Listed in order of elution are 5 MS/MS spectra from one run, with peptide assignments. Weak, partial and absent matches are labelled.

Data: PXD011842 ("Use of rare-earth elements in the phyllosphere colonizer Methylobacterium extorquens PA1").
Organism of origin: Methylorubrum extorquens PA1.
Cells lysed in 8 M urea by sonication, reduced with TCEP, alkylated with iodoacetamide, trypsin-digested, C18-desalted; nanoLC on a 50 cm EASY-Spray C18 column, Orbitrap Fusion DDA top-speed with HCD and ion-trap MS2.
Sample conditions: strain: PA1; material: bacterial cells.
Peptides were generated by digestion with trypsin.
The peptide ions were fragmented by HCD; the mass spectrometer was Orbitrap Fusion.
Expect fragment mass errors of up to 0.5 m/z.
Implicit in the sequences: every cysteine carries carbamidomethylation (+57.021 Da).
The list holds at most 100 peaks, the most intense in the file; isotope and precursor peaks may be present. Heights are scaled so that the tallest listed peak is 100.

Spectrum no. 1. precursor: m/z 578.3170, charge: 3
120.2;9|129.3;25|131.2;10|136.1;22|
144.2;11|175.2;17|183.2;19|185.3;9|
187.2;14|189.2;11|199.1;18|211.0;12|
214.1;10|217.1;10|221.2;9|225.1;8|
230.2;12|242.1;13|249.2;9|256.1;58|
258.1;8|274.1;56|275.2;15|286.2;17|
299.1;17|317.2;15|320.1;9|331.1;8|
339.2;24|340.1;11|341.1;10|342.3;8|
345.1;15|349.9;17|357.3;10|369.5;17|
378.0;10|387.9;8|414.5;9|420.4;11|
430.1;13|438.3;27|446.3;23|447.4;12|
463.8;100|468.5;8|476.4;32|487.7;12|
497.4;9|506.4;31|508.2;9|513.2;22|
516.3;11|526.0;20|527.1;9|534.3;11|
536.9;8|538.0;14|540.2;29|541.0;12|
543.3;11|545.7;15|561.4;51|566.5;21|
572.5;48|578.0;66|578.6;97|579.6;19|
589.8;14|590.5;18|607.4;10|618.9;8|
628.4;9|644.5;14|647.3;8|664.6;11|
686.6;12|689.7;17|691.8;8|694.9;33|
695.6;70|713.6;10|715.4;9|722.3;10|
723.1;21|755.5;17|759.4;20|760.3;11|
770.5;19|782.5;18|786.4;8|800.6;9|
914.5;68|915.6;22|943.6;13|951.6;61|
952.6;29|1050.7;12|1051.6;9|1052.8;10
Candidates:
1) DTGAPIKVPVGHN(+0.98)TLGR: 98%
Monoisotopic mass: 1731.9268 Da
Mass error: +1.4 ppm
Share of listed intensity explained: 36%
Protein's organism: Methylorubrum extorquens
Labelled peaks:
175.2	y1
189.2	a2
199.1	b2-18
217.1	b2
256.1	b3-18
274.1	b3
345.1	b4 or y3
446.3	y4
463.8	y13^3 or b14^3
476.4	y9^2
506.4	y15^3
526.0	y10^2
561.4	y5
572.5	p-18^3
589.8	y11^2
644.5	b13^2
694.9	b14^2 or y13^2
755.5	y7
782.5	b8
951.6	y9
952.6	y9 13C
1050.7	y10
1051.6	y10 13C

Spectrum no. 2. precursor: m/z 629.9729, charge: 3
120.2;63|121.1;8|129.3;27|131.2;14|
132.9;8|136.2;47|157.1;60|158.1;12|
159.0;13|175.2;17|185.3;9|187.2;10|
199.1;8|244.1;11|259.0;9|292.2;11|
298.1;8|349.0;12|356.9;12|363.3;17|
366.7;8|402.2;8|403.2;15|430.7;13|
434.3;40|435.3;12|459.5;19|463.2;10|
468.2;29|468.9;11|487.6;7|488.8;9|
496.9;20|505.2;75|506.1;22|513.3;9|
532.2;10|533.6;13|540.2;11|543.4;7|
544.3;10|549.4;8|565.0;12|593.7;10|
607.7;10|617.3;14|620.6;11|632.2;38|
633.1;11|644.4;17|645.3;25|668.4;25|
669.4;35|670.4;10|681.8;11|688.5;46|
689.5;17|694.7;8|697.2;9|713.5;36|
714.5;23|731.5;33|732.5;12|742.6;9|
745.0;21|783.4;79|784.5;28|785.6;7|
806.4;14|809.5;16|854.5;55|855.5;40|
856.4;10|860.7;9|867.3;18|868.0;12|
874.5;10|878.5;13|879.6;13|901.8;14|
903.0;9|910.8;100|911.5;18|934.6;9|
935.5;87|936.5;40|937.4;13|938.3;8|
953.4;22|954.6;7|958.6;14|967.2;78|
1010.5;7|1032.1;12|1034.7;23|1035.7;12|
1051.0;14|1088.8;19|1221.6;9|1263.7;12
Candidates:
1) (+43.01)-RLEAMSFGVADYAASTR: 55%
2) another sequence or form: 45%
Labelled peaks:
120.2	imm F
136.2	imm Y
157.1	y1-18 or b2^2
175.2	y1
363.3	y3
434.3	y4
435.3	y4 13C
505.2	y5
513.3	b4
644.4	b5
668.4	y6
688.5	y13^2
731.5	b6
732.5	b6 13C
783.4	y7
784.5	y7 13C
854.5	y8
878.5	b7
935.5	b8
936.5	b8 13C
1010.5	y10

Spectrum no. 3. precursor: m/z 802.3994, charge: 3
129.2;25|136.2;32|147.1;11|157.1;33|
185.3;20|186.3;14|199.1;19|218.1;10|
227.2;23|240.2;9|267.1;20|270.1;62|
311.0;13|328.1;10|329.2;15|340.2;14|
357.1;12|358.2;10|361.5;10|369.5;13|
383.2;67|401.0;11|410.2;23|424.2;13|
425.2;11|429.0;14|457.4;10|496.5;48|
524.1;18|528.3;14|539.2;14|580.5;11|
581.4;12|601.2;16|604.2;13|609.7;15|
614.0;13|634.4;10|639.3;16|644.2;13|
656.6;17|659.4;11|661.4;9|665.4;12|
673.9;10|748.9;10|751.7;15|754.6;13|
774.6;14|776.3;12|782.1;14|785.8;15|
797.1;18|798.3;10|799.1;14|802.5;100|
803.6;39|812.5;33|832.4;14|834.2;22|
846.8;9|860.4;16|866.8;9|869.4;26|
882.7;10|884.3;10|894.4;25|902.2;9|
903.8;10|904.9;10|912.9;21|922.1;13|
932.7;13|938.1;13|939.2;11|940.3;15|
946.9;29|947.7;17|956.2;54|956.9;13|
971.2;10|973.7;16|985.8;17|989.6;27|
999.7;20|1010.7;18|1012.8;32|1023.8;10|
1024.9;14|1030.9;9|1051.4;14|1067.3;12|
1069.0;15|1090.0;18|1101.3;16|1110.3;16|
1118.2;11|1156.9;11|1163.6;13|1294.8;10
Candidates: no reliable match

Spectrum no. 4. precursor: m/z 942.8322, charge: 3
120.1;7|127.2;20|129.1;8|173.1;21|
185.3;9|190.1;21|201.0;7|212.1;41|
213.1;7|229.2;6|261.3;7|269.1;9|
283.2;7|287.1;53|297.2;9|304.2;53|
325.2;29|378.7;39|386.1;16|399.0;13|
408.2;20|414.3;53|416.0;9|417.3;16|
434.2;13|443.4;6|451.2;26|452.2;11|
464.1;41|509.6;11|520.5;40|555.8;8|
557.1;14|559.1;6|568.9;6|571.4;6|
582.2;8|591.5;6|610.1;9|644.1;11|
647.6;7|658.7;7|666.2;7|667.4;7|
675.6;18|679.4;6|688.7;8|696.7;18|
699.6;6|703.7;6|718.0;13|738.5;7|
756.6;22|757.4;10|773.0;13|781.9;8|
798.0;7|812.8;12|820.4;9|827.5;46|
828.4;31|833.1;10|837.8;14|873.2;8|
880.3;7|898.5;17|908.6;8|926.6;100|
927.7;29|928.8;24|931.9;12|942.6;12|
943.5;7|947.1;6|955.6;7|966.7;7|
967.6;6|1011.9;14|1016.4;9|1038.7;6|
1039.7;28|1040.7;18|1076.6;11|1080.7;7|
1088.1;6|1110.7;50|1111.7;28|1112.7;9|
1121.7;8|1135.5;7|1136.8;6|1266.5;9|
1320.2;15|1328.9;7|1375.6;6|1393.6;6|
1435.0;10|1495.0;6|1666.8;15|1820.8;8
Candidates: not identified

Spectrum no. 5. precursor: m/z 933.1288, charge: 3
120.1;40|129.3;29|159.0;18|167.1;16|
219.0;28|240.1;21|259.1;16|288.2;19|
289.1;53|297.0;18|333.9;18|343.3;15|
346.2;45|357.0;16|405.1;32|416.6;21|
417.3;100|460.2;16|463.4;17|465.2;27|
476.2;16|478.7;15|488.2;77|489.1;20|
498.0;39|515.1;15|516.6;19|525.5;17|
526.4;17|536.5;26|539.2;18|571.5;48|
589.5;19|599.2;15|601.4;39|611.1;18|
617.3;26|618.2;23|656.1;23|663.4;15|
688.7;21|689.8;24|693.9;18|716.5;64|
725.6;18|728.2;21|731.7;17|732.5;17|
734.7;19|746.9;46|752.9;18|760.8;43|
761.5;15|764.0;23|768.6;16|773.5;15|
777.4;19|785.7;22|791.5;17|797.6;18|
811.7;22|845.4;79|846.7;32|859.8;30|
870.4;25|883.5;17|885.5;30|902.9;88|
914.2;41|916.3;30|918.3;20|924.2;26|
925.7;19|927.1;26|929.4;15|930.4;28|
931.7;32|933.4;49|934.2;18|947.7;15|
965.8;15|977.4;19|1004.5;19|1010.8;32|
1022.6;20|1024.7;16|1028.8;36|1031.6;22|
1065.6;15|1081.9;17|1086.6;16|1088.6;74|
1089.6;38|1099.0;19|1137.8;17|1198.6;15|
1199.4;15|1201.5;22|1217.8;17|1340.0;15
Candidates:
1) EKFPTAALAVFAFDAEGWEDIAAGGGR picked at isotope +1: 99%
Monoisotopic mass: 2795.3555 Da
Share of listed intensity explained: 32%
Labelled peaks:
120.1	imm F
159.0	imm W
240.1	b2-18
289.1	y3
346.2	y4
405.1	b3
417.3	y5
488.2	y6
489.1	y6 13C
601.4	y7
716.5	y8
811.7	y16^2
845.4	y9
883.5	b17^2
927.1	p-18^3
929.4	b9
1028.8	b10
1031.6	y10
1088.6	y11
1089.6	y11 13C